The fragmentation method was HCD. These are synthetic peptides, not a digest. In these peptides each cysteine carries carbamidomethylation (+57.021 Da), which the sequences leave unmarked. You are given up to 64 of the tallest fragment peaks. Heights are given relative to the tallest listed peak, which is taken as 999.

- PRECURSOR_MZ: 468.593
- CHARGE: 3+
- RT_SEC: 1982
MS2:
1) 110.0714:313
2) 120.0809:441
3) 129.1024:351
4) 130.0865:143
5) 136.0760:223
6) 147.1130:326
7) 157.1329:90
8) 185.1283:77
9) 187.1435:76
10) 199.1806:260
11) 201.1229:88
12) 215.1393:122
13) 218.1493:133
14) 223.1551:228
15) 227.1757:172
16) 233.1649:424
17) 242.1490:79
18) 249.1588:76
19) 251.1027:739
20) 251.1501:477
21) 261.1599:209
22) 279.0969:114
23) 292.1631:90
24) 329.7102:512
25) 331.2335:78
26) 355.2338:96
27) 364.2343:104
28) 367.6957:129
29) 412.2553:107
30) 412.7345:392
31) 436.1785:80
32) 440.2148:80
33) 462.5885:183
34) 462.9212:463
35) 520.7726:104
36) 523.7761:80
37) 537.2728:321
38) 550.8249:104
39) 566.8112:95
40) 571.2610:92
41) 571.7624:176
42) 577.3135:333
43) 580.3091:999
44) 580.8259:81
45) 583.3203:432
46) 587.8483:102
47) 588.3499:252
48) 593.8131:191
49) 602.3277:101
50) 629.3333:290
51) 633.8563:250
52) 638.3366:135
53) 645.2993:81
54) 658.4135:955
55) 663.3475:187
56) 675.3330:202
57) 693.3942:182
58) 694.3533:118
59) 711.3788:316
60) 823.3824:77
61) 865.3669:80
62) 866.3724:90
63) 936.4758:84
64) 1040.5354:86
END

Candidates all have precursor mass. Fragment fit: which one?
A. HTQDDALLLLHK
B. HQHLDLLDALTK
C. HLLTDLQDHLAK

Choice C, HLLTDLQDHLAK.

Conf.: 99%
Peak identities: 580.3091 b5, 251.1501 b2, 462.9212 precursor-NH3+++, 583.3203 y5, 412.7345 y7++, 129.1024 y1-H2O, 577.3135 y10++, 147.1130 y1, 537.2728 b9++, 711.3788 y6, 110.0714 imm. H, 629.3333 b11++, 199.1806 LL-CO internal, 633.8563 y11++, 223.1551 a2, 593.8131 b10++, 462.5885 precursor-H2O+++, 693.3942 b6, 227.1757 LL internal, 130.0865 y1-NH3, 218.1493 y2, 215.1393 LT internal, 694.3533 y6-NH3, 364.2343 b3, 520.7726 y9++, 292.1631 y5++, 157.1329 LA-CO internal, 201.1229 y2-NH3, 1040.5354 y9, 936.4758 b8, 242.1490 LQ internal, 331.2335 y3, 185.1283 LA internal, 187.1435 LT-CO internal